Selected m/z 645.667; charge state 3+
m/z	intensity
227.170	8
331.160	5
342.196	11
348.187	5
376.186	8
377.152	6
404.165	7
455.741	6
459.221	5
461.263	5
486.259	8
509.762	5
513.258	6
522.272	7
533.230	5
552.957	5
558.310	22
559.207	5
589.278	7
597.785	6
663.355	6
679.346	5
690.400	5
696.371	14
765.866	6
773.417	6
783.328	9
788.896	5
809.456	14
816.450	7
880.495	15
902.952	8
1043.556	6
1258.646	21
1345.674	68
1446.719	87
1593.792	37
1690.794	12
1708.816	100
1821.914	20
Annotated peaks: 696.371 y6 | 809.456 y7 | 880.495 y8 | 1043.556 y9 | 1258.646 y12 | 1345.674 y13 | 1446.719 y14 | 1593.792 y15 | 1708.816 y16 | 1821.914 y17 | 227.170 b2 | 342.196 b3 | 679.346 y6-NH3 | 1690.794 y16-H2O | 765.866 b15-NH3^2 | 348.187 internal-YAL | 376.186 internal-IDF
Proposed sequence: IIDFTSGSAYALHGNLQK (0.99)
Modifications: none
Explained intensity: 74%
Bonds covered: 10 of 17
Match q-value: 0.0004
Neutral mass: 1933.979 Da
Stretches of unproven order: G7-A9, H13-K18

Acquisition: Proteolytic enzyme: trypsin.